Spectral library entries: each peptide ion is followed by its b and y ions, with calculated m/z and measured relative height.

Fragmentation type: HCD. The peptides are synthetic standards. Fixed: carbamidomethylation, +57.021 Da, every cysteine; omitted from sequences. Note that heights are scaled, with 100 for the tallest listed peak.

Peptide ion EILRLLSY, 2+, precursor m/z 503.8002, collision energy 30
182.081: 96 y_1
243.134: 11 b_2
269.113: 100 y_2
382.197: 3 y_3
512.319: 7 b_4
625.403: 13 b_5
651.382: 19 y_5
738.487: 43 b_6
764.466: 76 y_6
825.519: 30 b_7
877.551: 4 y_7

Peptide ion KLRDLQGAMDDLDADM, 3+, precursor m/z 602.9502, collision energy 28
150.058: 66 y_1
265.085: 52 y_2
336.122: 3 y_3
441.761: 6 b_8(2+)
451.149: 2 y_4
507.282: 6 b_9(2+)
513.314: 3 b_4
564.795: 15 b_10(2+)
622.309: 78 b_11(2+)
626.398: 2 b_5
678.851: 34 b_12(2+)
736.364: 100 b_13(2+)
754.457: 7 b_6
771.883: 35 b_14(2+)
811.478: 2 b_7
829.396: 86 b_15(2+)
882.516: 7 b_8
1013.556: 3 b_9
1128.583: 2 b_10
1243.610: 2 b_11

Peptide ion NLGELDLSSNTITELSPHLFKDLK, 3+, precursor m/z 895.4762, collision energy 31
147.113: 15 y_1
228.134: 100 b_2
260.197: 34 y_2
285.156: 29 b_3
375.224: 15 y_3
414.198: 33 b_4
450.769: 2 y_7(2+)
499.295: 7 y_8(2+)
503.319: 12 y_4
527.282: 5 b_5
542.811: 3 y_9(2+)
642.309: 9 b_6
650.387: 21 y_5
714.398: 8 y_12(2+)
755.393: 4 b_7
763.471: 12 y_6
770.940: 5 y_13(2+)
821.464: 4 y_14(2+)
878.486: 9 y_15(2+)
900.530: 9 y_7
922.002: 14 y_16(2+)
929.457: 2 b_9
965.518: 27 y_17(2+)
997.583: 44 y_8
1022.060: 14 y_18(2+)
1079.573: 26 y_19(2+)
1084.615: 34 y_9
1136.115: 19 y_20(2+)
1144.548: 3 b_11
1197.699: 18 y_10
1200.636: 6 y_21(2+)
1229.147: 25 y_22(2+)
1326.742: 12 y_11
1427.789: 37 y_12
1540.873: 10 y_13
1641.921: 4 y_14